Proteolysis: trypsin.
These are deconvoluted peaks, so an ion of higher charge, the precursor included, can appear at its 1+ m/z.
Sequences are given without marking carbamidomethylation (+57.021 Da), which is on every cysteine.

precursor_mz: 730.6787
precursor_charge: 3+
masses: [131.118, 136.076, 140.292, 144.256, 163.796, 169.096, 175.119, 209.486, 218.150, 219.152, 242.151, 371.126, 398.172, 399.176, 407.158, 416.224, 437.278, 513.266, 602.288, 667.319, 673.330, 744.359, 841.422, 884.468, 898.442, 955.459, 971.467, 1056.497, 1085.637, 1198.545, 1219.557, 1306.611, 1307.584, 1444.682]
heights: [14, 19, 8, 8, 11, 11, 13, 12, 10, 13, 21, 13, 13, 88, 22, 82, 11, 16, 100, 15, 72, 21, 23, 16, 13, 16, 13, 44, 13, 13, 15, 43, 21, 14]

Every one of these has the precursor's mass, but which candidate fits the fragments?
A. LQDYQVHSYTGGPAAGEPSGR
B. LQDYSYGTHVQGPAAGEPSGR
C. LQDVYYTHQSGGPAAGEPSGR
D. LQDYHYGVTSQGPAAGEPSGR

(A)
Matches (b and y ions) = 13 for A, 8 for B, 10 for C and 8 for D.

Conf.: 0.99
Marked peaks: 136.076 = Y immonium, 169.096 = int(PA), 175.119 = y1, 242.151 = b2, 407.158 = int(QDY), 416.224 = y4, 602.288 = y6, 673.330 = y7, 744.359 = y8, 841.422 = y9, 898.442 = y10, 955.459 = y11, 971.467 = b8, 1056.497 = y12, 1219.557 = y13, 1306.611 = y14